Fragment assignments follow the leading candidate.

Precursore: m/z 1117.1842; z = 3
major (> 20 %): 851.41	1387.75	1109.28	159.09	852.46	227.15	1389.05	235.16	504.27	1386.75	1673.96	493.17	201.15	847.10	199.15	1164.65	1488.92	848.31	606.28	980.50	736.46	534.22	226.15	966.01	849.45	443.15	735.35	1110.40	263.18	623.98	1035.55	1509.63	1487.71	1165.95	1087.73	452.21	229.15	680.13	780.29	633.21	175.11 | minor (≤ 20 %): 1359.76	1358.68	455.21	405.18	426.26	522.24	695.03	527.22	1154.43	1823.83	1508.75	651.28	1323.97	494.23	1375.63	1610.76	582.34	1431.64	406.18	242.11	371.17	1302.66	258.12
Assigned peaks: 851.41 [y7], 1109.28 [y9], 852.46 [y7 13C], 201.15 [b2-H2O], 980.50 [y8], 534.22 [y4], 735.35 [b12 2+], 1110.40 [y9 13C], 229.15 [y2-NH3], 780.29 [y6], 633.21 [y5], 175.11 [y1], 426.26 [y7 2+], 1823.83 [b16-H2O], 1508.75 [y13]
Rank 1: FAQENELM(ox)FLETSALTGENVEEAFVQC(cam)AR
ID confidence: 0.90
Modifications: oxidation on M8 and carbamidomethylation on C27 | Chemical formula: C144H221N37O51S2 | Calculated mass: 3348.5279 Da | Cleavages seen: 9 of 28 | Source protein: Ras-related protein Rab-4A (RAB4A, P20338) | Location: 144-172 | Precursor neutral mass: 3348.531 Da | Order not shown by the fragments: F1-T12, S13-T16, G17-V20, Q26-A28

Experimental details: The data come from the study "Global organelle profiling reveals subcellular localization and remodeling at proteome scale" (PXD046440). Species listed for the study: Homo sapiens and Human coronavirus OC43. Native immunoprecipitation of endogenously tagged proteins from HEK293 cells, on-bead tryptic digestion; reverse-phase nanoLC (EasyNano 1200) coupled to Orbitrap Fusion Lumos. The enzyme used for digestion was trypsin. MS/MS on Orbitrap Fusion Lumos, fragmentation by HCD. Fragment tolerance: 0.5 m/z.